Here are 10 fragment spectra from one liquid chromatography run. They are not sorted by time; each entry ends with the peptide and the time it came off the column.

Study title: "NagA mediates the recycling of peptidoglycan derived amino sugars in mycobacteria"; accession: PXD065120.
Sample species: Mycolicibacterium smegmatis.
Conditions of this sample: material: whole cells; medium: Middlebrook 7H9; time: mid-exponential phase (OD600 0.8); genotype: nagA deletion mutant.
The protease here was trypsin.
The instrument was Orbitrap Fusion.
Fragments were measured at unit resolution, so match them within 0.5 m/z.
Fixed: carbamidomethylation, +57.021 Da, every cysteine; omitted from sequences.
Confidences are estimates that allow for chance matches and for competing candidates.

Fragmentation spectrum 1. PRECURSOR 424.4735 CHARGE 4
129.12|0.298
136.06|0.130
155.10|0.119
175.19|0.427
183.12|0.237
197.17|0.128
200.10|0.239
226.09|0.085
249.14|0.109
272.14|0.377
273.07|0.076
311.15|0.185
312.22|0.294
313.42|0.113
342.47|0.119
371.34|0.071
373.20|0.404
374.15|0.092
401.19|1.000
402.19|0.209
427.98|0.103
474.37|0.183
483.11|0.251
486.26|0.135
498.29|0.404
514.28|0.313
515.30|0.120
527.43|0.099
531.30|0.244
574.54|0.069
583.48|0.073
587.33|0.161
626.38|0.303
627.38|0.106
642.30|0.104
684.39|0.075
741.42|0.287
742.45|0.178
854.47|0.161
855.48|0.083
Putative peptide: RDELQAQIDKWHR, probability 0.99
Peaks accounted for:
129.12	a1
175.19	y1
272.14	b2
312.22	y2
371.34	y5^2
373.20	a3
401.19	b3
402.19	b3 isotope
427.98	y6^2
486.26	a4
498.29	y3
514.28	b4
515.30	b4 isotope
527.43	y8^2
626.38	y4
627.38	y4 isotope
642.30	b5
741.42	y5
742.45	y5 isotope
854.47	y6
855.48	y6 isotope
Elution time: 34.4 minutes

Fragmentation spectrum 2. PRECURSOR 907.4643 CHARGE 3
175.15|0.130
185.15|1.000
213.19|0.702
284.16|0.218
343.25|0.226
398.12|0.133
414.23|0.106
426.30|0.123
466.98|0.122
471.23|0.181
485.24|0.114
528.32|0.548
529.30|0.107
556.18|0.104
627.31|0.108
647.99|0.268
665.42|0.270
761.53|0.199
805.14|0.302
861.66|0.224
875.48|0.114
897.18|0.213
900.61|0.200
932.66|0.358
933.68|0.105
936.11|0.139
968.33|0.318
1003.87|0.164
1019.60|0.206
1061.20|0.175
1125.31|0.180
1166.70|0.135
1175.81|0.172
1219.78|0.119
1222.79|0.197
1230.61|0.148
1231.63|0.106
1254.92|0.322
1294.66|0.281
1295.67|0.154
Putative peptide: VIASTGADAAAALSGAVGAM[+15.9949]SGPLHGGAPAR, probability 0.99
Peaks accounted for:
175.15	y1
185.15	a2
213.19	b2
284.16	b3
343.25	y3
414.23	y4
466.98	y10^2
471.23	y5
528.32	y6
647.99	y14^2
665.42	y7
761.53	y17^2
805.14	y18^2
861.66	y19^2
875.48	y9
897.18	y20^2
932.66	y21^2 or y10
968.33	y22^2
1003.87	y23^2
1019.60	y11
1061.20	y24^2
1125.31	y26^2
1166.70	y12 or y27-H2O^2
1175.81	y27^2
1254.92	y29^2
1294.66	y14
1295.67	y14 isotope
Elution time: 69.0 minutes

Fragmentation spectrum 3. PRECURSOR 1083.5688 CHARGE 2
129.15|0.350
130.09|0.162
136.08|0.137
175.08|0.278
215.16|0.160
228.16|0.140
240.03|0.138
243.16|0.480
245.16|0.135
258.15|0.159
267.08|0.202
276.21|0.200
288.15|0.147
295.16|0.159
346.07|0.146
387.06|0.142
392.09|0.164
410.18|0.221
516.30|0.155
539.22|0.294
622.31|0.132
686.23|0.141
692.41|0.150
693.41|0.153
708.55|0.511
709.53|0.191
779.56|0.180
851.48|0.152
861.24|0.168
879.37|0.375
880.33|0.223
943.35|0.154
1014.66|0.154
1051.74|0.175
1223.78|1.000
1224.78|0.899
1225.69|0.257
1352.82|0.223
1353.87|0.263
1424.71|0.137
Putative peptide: M[+15.9949]FDEFKEPLYAAPPLLLR, probability 0.99
Peaks accounted for:
136.08	immonium Y
175.08	y1
267.08	a2
288.15	y2
295.16	b2
392.09	b3-H2O
410.18	b3
539.22	b4
686.23	b5
708.55	y6
709.53	y6 isotope
779.56	y7
879.37	y15^2
943.35	b7
1223.78	y11
1224.78	y11 isotope
1352.82	y12
Elution time: 98.5 minutes

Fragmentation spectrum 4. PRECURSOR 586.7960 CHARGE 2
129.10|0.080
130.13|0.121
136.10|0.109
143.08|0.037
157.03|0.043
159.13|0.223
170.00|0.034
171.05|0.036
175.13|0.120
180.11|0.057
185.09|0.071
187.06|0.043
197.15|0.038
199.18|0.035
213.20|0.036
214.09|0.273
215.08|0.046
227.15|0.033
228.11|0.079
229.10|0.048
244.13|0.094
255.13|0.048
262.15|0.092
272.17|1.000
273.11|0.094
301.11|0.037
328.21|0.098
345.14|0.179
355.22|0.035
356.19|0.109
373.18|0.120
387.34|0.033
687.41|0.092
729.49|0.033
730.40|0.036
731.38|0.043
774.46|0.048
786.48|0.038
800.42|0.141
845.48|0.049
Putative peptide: WWITGAADPR, probability 0.99
Peaks accounted for:
157.03	y1-H2O
175.13	y1
255.13	y2-NH3
272.17	y2
345.14	a2
355.22	b2-H2O
356.19	b2-NH3
373.18	b2
387.34	y3
687.41	y7
786.48	b7
800.42	y8
Elution time: 71.2 minutes

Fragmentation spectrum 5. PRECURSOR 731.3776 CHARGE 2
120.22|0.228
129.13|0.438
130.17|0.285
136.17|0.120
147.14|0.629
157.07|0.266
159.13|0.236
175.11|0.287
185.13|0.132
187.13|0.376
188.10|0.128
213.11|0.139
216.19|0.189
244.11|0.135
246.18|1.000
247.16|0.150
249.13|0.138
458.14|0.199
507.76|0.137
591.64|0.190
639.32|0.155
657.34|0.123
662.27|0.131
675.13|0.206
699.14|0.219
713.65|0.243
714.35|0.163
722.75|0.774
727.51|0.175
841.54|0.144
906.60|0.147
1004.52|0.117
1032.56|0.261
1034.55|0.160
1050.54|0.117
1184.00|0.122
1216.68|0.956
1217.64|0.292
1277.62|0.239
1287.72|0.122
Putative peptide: LAGWQERYPDVK, probability 0.99
Peaks accounted for:
129.13	y1-H2O
136.17	immonium Y
147.14	y1
157.07	a2
159.13	immonium W
185.13	b2
246.18	y2
458.14	y4
639.32	y10^2
657.34	a6
675.13	y11^2
722.75	parent-H2O^2
841.54	b7
906.60	y7
1004.52	b8
1034.55	y8
1216.68	b10
1217.64	b10 isotope
1277.62	y10
Elution time: 40.8 minutes

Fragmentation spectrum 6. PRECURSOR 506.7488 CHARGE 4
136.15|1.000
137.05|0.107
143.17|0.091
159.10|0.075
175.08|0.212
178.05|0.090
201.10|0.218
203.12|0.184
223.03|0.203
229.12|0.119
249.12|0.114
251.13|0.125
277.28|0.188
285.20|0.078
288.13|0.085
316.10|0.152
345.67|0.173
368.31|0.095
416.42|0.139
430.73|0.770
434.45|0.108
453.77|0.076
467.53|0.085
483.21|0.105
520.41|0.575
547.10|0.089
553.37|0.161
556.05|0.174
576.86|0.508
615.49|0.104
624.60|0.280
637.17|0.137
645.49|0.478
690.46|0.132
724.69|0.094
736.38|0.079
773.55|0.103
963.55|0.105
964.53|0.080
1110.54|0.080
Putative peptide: YSDIVAQHFGTDHHQIR, probability 0.99
Peaks accounted for:
136.15	immonium Y
175.08	y1
251.13	b2
277.28	y4^2
288.13	y2
345.67	y5^2
416.42	y3
453.77	y7^2
483.21	y12^3
553.37	y4
556.05	y9^2
624.60	y10^2
690.46	y5
736.38	b13^2
773.55	y13^2
963.55	y8
964.53	y8 isotope
1110.54	y9
Elution time: 32.0 minutes

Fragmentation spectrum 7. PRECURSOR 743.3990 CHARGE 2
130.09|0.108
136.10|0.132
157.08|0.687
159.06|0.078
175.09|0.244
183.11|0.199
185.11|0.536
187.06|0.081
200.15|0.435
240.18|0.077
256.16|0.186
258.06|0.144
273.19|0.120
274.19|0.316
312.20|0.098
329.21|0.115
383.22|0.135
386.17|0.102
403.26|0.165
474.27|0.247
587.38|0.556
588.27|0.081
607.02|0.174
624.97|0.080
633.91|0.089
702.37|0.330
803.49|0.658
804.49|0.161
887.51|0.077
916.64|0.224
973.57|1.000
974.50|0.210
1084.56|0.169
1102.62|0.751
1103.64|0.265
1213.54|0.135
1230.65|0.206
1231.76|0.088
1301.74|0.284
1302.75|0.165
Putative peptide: AIAQEGLTDLAEVR, probability 0.99
Peaks accounted for:
157.08	a2
175.09	y1
185.11	b2
256.16	b3
274.19	y2
386.17	y3-NH3
403.26	y3
474.27	y4
587.38	y5
588.27	y5 isotope
607.02	y11-H2O^2
702.37	y6
803.49	y7
804.49	y7 isotope
916.64	y8
973.57	y9
974.50	y9 isotope
1084.56	y10-H2O
1102.62	y10
1103.64	y10 isotope
1213.54	y11-NH3
1230.65	y11
1231.76	y11 isotope
1301.74	y12
1302.75	y12 isotope
Elution time: 67.2 minutes

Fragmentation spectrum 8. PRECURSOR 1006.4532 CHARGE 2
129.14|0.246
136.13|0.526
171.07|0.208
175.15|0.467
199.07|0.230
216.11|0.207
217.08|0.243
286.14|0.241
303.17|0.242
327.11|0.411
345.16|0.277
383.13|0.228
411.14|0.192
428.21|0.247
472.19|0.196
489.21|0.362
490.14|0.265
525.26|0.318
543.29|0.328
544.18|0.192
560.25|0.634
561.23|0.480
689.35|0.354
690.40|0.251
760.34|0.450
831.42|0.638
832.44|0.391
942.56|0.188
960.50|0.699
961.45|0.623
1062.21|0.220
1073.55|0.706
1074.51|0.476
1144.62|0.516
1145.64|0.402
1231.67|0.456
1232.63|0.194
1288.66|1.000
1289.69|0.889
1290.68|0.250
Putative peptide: AGSETDYGSAIEAAEAWQR, probability 0.99
Peaks accounted for:
129.14	b2
136.13	immonium Y
175.15	y1
199.07	b3-NH3
216.11	b3
286.14	y2-NH3
303.17	y2
327.11	b4-H2O
345.16	b4
428.21	b5-H2O
472.19	y3-NH3
489.21	y3
543.29	b6-H2O or y4-NH3
560.25	y4
689.35	y5
760.34	y6
831.42	y7
832.44	y7 isotope
942.56	y17^2
960.50	y8
1073.55	y9
1074.51	y9 isotope
1144.62	y10
1145.64	y10 isotope
1231.67	y11
1232.63	y11 isotope
1288.66	y12
1289.69	y12 isotope
Elution time: 81.0 minutes

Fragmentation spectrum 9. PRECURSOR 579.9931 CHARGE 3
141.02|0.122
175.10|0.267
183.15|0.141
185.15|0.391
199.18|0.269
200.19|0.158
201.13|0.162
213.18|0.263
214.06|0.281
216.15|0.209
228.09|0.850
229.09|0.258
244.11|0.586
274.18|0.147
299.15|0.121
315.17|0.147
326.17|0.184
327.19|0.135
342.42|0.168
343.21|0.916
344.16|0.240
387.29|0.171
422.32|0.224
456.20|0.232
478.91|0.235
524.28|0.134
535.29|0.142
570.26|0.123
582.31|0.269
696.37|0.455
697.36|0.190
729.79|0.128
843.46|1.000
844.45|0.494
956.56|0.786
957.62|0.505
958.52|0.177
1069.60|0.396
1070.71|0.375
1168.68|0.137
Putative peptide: GGLVNEVLIFDGHLVR, probability 0.99
Peaks accounted for:
175.10	y1
228.09	b3
274.18	y2
299.15	a4
387.29	y3
422.32	y7^2
478.91	y8^2
524.28	y4
535.29	y9^2
570.26	b6
696.37	y6
697.36	y6 isotope
843.46	y7
844.45	y7 isotope
956.56	y8
957.62	y8 isotope
1069.60	y9
1168.68	y10
Elution time: 88.3 minutes

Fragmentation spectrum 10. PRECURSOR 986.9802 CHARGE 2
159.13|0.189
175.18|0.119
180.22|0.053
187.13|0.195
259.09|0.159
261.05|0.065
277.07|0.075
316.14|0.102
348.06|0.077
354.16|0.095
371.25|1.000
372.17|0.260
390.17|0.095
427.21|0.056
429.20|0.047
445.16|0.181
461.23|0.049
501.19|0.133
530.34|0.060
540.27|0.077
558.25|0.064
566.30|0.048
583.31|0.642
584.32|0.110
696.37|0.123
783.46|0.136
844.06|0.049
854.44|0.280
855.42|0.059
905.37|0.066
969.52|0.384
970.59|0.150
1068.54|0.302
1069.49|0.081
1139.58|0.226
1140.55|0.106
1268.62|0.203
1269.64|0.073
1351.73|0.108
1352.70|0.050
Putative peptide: SVEELM[+15.9949]EAVDASIPDPVR, probability 0.99
Peaks accounted for:
159.13	a2
175.18	y1
187.13	b2
316.14	b3
354.16	y3-NH3
371.25	y3
372.17	y3 isotope
427.21	b4-H2O
445.16	b4
530.34	a5
540.27	b5-H2O
558.25	b5
566.30	y5-NH3
583.31	y5
584.32	y5 isotope
696.37	y6
783.46	y7
854.44	y8
855.42	y8 isotope
905.37	b8
969.52	y9
970.59	y9 isotope
1068.54	y10
1069.49	y10 isotope
1139.58	y11
1140.55	y11 isotope
1268.62	y12
1269.64	y12 isotope
Elution time: 96.0 minutes